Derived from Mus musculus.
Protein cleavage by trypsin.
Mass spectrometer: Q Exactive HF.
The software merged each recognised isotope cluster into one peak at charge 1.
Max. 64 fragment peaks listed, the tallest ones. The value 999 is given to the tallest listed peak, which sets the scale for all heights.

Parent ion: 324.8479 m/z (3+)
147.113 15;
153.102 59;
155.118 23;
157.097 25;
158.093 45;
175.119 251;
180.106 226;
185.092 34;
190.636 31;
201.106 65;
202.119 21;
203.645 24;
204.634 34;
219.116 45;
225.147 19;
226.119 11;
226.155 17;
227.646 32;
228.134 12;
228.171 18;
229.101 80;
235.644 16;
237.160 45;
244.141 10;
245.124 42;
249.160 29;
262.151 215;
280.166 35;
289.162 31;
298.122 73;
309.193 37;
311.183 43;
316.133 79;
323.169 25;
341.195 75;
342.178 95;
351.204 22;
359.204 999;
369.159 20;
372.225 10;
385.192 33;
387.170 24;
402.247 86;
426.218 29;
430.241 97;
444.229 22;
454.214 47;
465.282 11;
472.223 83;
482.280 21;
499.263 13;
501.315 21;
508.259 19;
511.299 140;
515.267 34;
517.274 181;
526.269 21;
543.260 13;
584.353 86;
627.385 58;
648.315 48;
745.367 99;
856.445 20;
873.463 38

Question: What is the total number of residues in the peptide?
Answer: The peptide is 9 residues long.

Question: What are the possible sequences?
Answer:
- VKPMSAPSR (near certain)

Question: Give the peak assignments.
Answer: 157.097 is int(PS-CO), 158.093 is y1-NH3, 175.119 is y1, 180.106 is y3 2+, 185.092 is int(PS), 201.106 is int(PM-CO), 226.155 is int(KP), 228.171 is b2, 229.101 is int(PM), 244.141 is y2-H2O, 245.124 is y2-NH3, 262.151 is y2, 298.122 is int(PMS-H2O), 316.133 is int(PMS), 341.195 is y3-H2O, 342.178 is y3-NH3, 359.204 is y3, 387.170 is int(PMSA), 430.241 is y4, 444.229 is int(KPMS), 499.263 is y5-H2O, 517.274 is y5, 526.269 is b5-NH3, 648.315 is y6, 745.367 is y7, 873.463 is y8

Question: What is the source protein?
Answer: Microtubule-associated protein 4 (Map4, P27546), residues 862 to 870.

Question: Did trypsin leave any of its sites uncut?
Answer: Missed sites: 0.

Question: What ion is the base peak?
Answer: m/z 359.204 = y3; the last 3 residues (PSR), charge 1+.